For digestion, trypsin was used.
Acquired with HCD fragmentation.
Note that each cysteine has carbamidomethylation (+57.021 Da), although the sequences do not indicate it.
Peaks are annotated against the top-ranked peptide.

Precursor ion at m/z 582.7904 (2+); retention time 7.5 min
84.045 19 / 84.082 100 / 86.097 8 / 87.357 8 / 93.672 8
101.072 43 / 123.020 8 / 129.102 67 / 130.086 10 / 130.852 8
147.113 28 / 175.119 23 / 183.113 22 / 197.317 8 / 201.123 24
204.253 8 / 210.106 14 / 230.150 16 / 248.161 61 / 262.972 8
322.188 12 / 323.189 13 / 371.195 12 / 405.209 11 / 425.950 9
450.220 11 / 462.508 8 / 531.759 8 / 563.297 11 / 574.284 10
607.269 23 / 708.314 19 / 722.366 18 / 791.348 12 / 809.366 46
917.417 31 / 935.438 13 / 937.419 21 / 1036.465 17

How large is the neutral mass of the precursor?
1163.566 Da. Working: subtract the proton mass 1.00728 from the m/z, then multiply by 2.

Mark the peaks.
84.08 imm(K-17) | 129.10 y1-18 | 248.16 y2 | 101.07 imm(Q) | 917.42 b8 | 147.11 y1 | 84.05 imm(E-18) | 1036.47 y9 | 230.15 b2 | 935.44 y8 | 371.20 QEL internal | 563.30 y5 | 450.22 y4 | 130.09 y1-17 | 574.28 precursor-17^2 | 86.10 imm(L/I)

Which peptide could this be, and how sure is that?
KTDQELSDTK (almost certain)

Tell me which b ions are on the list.
b2 and b8.

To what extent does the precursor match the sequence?
Error in ppm: -0.6 (calculated m/z 582.7908).

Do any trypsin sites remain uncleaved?
1 (after K1).